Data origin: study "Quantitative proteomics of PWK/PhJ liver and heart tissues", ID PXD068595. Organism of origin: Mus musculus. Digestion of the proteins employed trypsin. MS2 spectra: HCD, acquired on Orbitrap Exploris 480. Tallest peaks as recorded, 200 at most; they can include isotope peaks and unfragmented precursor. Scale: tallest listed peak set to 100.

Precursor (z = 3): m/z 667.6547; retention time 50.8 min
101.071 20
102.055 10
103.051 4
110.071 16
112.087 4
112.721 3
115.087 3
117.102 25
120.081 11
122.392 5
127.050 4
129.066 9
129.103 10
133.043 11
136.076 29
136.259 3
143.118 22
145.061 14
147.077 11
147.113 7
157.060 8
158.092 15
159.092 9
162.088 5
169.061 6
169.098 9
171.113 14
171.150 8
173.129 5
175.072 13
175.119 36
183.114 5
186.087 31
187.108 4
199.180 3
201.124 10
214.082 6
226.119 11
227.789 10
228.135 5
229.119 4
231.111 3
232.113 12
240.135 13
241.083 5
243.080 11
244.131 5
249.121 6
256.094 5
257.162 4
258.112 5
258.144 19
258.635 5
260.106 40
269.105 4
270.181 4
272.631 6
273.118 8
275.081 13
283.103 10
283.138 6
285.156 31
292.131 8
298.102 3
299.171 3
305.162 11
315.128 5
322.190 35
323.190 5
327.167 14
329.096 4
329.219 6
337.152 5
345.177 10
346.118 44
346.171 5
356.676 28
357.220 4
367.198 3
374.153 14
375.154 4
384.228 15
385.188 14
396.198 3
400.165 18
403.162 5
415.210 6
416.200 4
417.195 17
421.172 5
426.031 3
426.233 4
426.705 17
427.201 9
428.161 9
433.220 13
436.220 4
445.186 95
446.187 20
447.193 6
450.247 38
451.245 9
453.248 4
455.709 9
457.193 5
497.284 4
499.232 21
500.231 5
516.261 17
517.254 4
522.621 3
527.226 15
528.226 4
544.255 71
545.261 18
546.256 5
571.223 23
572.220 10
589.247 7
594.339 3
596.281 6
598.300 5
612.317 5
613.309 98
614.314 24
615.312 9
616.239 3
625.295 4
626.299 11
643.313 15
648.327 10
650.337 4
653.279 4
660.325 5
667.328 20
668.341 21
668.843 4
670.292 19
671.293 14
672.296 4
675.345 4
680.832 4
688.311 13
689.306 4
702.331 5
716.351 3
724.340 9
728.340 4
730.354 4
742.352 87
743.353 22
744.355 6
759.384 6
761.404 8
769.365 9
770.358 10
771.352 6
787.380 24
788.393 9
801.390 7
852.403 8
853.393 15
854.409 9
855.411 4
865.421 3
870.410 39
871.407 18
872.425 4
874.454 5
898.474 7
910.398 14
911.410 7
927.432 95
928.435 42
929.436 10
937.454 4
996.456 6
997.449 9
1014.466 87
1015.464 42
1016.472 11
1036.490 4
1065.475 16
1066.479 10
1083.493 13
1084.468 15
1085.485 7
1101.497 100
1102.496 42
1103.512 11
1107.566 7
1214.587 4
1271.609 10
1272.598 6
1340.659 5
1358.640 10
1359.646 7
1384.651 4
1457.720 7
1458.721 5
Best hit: VC[Carbamidomethyl]NAVVSGLSSGQEYQFR
Match probability: 0.99
Other contenders: none found
PTMs: carbamidomethylation on C2 | Chemical formula: C85H133N25O29S | Mass error: +0.0 ppm | Explained intensity: 70% | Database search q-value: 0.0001 | Protein: Titin (Ttn, A2ASS6) | Position in protein: 26056-26073 | Measured neutral mass: 1999.942 Da | Residues the ladder does not order: V1-C2
Peak labels: y9+ = 1101.497 | y4+ = 613.309 | y7+ = 927.432 | b4+ = 445.186 | y5+ = 742.352 | y8+ = 1014.466 | b5+ = 544.255 | int. C[Carbamidomethyl]NA = 346.118 | y8+ M+1 = 1015.464 | y7+ M+1 = 928.435 | y9+ M+1 = 1102.496 | b2+ = 260.106 | y6+ = 870.410 | y3+ = 450.247 | y1+ = 175.119 | y2+ = 322.190 | int. NAV = 285.156 | int. NA = 186.087 | Imm-Y = 136.076 | b8+ = 787.380 | y4+ M+1 = 614.314 | int. AV-CO = 143.118 | y5+ M+1 = 743.353 | b4+ M+1 = 446.187 | Imm-Q = 101.071 | int. SGL = 258.144 | y6+ M+1 = 871.407 | b5+ M+1 = 545.261 | a4+ = 417.195 | y6-H2O++ = 426.705 | a5+ = 516.261 | y1-NH3+ = 158.092 | b5-NH3+ = 527.226 | y6-NH3+ = 853.393 | y9-NH3+ = 1084.468 | y7-NH3+ = 910.398 | b3+ = 374.153 | int. AV = 171.113 | int. SG = 145.061 | y9-H2O+ = 1083.493 | int. C[Carbamidomethyl]N = 275.081 | int. SGL-H2O = 240.135 | y3-NH3+ = 433.220 | int. SS = 175.072 | a2+ = 232.113 | Imm-C(cam) = 133.043 | int. SS-CO = 147.077 | b6-NH3+ = 626.299 | y8+ M+2 = 1016.472 | Imm-F = 120.081 | int. VSG-H2O = 226.119 | y2-NH3+ = 305.162 | b8-NH3+ = 770.358 | y7+ M+2 = 929.436 | y12+ = 1358.640 | int. LS = 201.124 | int. SGLS = 345.177 | Imm-E = 102.055 | y11+ = 1271.609 | y7-NH3++ = 455.709 | b4-NH3+ = 428.161 | y6-NH3++ = 427.201 | int. VS-H2O = 169.098 | y5-H2O+ = 724.340 | b8-H2O+ = 769.365 | int. SGQ = 273.118 | y6-H2O+ = 852.403 | int. YQ = 292.131 | int. SS-H2O = 157.060 | y12+ M+1 = 1359.646 | y4-NH3+ = 596.281 | a8+ = 759.384 | y8-H2O+ = 996.456 | b4+ M+2 = 447.193 | y5+ M+2 = 744.355 | int. LS-H2O = 183.114 | int. VSG = 244.131 | int. GQE = 315.128 | y2+ M+1 = 323.190 | int. QEY-H2O = 403.162 | int. LS-CO = 173.129 | int. QEY = 421.172 | int. VS = 187.108 | b5-NH3+ M+1 = 528.226 | y10+ = 1214.587 | int. SG-H2O = 127.050 | b7+ = 730.354 | int. AVV = 270.181 | b3+ M+1 = 375.154 | Imm-R-NH3 = 112.087